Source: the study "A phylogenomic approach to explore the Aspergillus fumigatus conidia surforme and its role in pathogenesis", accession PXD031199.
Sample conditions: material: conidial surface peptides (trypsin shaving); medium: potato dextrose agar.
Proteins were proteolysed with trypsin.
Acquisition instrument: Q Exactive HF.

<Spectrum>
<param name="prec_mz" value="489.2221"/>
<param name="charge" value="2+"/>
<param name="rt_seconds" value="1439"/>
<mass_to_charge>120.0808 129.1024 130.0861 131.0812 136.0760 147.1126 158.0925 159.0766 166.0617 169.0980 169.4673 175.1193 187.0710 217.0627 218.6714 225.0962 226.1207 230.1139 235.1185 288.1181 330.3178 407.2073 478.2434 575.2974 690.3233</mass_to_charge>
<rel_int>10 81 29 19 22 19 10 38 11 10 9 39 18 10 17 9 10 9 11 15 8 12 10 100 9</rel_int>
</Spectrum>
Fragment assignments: 575.2974 [y5], 175.1193 [y1], 159.0766 [b2], 131.0812 [a2], 187.0710 [int. GE], 288.1181 [b3], 407.2073 [y3], 158.0925 [y1-NH3], 169.0980 [int. PA], 478.2434 [y4], 690.3233 [y6]
What it could be:
1) TGEDPATMR, 99%
Modified residues: none
Chemical formula: C38H64N12O16S
Calculated mass: 976.4284 Da
Error: +1.3 ppm
Share of listed intensity explained: 53%
Bonds covered: 6 of 8
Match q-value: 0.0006
Residues whose order the peaks leave open: T1-G2, T7-M8